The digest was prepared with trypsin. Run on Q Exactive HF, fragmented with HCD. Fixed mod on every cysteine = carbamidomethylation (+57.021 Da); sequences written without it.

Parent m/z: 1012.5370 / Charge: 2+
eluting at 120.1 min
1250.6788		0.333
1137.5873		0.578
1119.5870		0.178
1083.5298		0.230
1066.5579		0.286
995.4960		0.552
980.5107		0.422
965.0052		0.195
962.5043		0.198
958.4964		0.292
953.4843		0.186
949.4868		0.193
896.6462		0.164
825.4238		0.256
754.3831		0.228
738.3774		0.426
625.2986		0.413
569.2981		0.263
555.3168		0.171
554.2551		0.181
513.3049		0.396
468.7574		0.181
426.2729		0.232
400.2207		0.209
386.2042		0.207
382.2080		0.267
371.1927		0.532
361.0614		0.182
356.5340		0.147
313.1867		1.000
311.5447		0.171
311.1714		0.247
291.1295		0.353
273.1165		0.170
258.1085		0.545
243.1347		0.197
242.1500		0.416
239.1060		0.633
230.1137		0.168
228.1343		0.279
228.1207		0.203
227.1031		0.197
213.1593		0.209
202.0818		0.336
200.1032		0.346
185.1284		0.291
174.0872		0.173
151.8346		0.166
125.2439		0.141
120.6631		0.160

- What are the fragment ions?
  291.1295 → y3
185.1284 → b2
313.1867 → b3
426.2729 → b4
513.3049 → b5
995.4960 → b9
1066.5579 → b10
1137.5873 → b11
1250.6788 → b12
273.1165 → y3-H2O
386.2042 → y4-H2O
1119.5870 → b11-H2O
371.1927 → internal IQE
400.2207 → internal AQLS
554.2551 → internal PEQQA

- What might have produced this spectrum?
  IAQLSPEQQAAIQELLNSA (prob. 99%)

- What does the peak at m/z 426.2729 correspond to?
  The identity of the m/z 426.2729 peak is b4: the first 4 residues (IAQL), charge 1+.

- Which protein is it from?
  Importin-5 (IPO5, O00410), residues 1079 to 1097.